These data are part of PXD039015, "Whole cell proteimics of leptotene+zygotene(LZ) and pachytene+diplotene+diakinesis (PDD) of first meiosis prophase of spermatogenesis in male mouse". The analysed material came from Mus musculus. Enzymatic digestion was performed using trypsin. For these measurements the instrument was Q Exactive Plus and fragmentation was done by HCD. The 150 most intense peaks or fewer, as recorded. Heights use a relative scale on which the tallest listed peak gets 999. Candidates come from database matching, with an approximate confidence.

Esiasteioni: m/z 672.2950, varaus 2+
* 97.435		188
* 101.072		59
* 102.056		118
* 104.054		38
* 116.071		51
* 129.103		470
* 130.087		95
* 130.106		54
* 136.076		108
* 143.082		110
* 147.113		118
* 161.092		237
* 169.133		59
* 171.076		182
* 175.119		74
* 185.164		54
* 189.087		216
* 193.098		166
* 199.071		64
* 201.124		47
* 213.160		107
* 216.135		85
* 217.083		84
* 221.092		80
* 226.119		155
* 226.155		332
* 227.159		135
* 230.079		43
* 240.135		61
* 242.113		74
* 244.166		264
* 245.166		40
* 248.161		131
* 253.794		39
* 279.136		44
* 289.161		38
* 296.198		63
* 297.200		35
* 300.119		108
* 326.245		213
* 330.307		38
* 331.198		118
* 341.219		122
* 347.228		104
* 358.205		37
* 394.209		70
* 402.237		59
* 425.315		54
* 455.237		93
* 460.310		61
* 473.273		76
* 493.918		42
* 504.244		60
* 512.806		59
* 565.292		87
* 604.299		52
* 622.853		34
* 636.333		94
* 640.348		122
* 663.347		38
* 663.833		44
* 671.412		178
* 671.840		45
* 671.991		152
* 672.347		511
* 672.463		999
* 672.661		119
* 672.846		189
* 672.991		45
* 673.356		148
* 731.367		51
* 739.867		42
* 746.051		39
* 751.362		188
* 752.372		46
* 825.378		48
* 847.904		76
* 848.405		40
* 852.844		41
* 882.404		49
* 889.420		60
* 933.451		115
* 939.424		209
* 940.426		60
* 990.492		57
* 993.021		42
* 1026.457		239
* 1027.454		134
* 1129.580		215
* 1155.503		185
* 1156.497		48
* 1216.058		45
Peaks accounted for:
147.113: y1 +K
244.166: y2 +P
331.198: y3 +S
402.237: y4 +A
473.273: y5 +A
636.333: y6 +Y
751.362: y7 +D
882.404: y8 +M
939.424: y9 +G
1026.457: y10 +S
1155.503: y11 +E
189.087: b2 +TS
129.103: y1-H2O
130.087: y1-NH3
226.155: y2-H2O
171.076: b2-H2O
300.119: b3-H2O
161.092: a2
102.056: immonium E
104.054: immonium M
136.076: immonium Y
130.106: y1-H2O+i
752.372: y7+i
940.426: y9+i
1027.454: y10+i
1156.497: y11+i
Peptide matches:
1. TSESGMDYAASPK	confident
Mods: none | Molecular formula: C55H86N14O23S | Calculated mass: 1342.5711 Da | Precursor error: +3.2 ppm | Matched intensity: 37% | Source protein: Synaptonemal complex protein 2 (Sycp2, Q9CUU3) | Location: 517-529 | Organism: Mus musculus